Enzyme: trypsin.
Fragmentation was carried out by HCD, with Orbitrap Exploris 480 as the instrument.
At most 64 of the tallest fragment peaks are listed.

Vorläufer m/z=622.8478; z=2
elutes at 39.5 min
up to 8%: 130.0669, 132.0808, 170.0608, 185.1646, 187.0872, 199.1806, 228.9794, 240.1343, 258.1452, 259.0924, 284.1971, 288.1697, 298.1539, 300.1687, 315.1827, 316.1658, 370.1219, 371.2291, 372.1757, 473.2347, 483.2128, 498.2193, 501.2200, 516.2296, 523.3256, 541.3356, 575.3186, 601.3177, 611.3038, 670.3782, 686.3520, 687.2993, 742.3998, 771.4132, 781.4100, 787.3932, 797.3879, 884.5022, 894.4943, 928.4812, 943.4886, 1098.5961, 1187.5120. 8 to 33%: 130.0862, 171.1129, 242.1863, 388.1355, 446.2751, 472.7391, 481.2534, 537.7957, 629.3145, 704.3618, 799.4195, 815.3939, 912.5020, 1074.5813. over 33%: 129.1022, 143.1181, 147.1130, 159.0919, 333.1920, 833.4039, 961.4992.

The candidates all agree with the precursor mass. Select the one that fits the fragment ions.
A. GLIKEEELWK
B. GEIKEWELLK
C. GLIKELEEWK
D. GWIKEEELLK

GLIKEEELWK, option A.

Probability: 0.99
Fragment matches:
mz,ion
129.1022,y1-H2O
159.0919,imm W
961.4992,y7
143.1181,a2
833.4039,y6
147.1130,y1
333.1920,y2
130.0862,y1-NH3
481.2534,y7^2
171.1129,b2
912.5020,b8
815.3939,y6-H2O
799.4195,b7
1074.5813,y8
242.1863,int(IK)
537.7957,y8^2
704.3618,y5
388.1355,int(EEE)
446.2751,y3
472.7391,y7-NH3^2
575.3186,y4
316.1658,y2-NH3
670.3782,b6
516.2296,int(KEEE)
541.3356,b5
501.2200,int(EEEL)
284.1971,b3
523.3256,b5-H2O
371.2291,int(IKE)
370.1219,int(EEE-H2O)
315.1827,y2-H2O
894.4943,b8-H2O
259.0924,int(EE)
943.4886,y7-H2O
372.1757,int(EEL)
686.3520,y5-H2O
781.4100,b7-H2O
300.1687,int(LW)
240.1343,int(KE-H2O)
258.1452,int(KE)